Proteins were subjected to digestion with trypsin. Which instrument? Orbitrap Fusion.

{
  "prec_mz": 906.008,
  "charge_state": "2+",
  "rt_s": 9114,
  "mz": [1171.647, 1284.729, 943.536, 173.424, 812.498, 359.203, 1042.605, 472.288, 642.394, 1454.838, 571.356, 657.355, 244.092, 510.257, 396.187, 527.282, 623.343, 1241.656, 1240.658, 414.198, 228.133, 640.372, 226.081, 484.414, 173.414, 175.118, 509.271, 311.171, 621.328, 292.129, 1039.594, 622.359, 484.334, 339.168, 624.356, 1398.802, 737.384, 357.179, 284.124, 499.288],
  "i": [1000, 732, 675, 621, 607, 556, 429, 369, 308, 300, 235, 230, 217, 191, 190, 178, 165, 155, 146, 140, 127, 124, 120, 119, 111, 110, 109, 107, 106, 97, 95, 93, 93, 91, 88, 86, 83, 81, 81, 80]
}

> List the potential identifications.
- ENIGLIEVMGLAVLPSR (99%)

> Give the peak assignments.
  175.118 y1
  226.081 b2-H2O
  228.133 int NI
  244.092 b2
  339.168 b3-H2O
  357.179 b3
  359.203 y3
  396.187 b4-H2O
  414.198 b4
  472.288 y4
  499.288 a5
  509.271 b5-H2O
  510.257 b5-NH3
  527.282 b5
  571.356 y5
  622.359 b6-H2O
  623.343 b6-NH3
  640.372 b6
  642.394 y6
  812.498 y8
  943.536 y9
  1042.605 y10
  1171.647 y11
  1240.658 b12
  1241.656 b12 13C
  1284.729 y12
  1454.838 y14

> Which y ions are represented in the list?
y1, y3, y4, y5, y6, y8, y9, y10, y11, y12 and y14.

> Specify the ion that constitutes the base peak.
The signal at m/z 1171.647 corresponds to y11, namely the last 11 residues (EVMGLAVLPSR), charge 1+.

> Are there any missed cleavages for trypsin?
No site was missed.

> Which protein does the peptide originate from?
Galactose-1-phosphate uridylyltransferase (galT, A0A3E2VDD0, Enterocloster citroniae), residues 396 to 412; the same sequence is also encoded elsewhere (other genes: 2).